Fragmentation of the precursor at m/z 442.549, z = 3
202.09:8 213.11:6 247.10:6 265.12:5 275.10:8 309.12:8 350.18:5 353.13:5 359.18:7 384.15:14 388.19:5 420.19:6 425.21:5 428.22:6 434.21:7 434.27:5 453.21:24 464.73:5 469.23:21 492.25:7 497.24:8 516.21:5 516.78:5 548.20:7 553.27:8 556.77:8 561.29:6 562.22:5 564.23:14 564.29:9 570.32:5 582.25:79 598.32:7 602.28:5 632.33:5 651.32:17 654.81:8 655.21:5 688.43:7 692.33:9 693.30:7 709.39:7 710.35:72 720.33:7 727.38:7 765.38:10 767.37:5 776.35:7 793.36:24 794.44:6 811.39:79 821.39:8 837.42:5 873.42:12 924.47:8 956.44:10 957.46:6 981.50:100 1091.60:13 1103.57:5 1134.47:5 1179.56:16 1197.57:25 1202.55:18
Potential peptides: {"QSEGLTKEYDR": "very strong, 99%"}
Chemical formula: C55H88N16O22
Calculated mass: 1324.6259 Da
Matched intensity: 57%
Bonds covered: 7 of 10
Protein: B-cell receptor-associated protein 31 (BCAP31, P51572)
Protein positions: 215-225
Taxon: Homo sapiens
Measured neutral mass: 1324.625 Da
Residues the ladder does not order: S2-E3, Y9-R11
Annotated peaks: b4-18 384.15, b8-18^2+ 428.22, y3 453.21, b5-18 497.24, y4-18 564.23, y4 582.25, y5-18 692.33, y5 710.35, b7-17 727.38, y6 811.39, b8 873.42, y7 924.47, y8 981.50, b10-17 1134.47, y10-18 1179.56, y10 1197.57

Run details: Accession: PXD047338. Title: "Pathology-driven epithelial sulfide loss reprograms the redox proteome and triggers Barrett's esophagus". Taxon: Homo sapiens. Sample details: material: esophageal biopsy. The protein sample was treated with trypsin for digestion. Instrument: timsTOF Pro 2.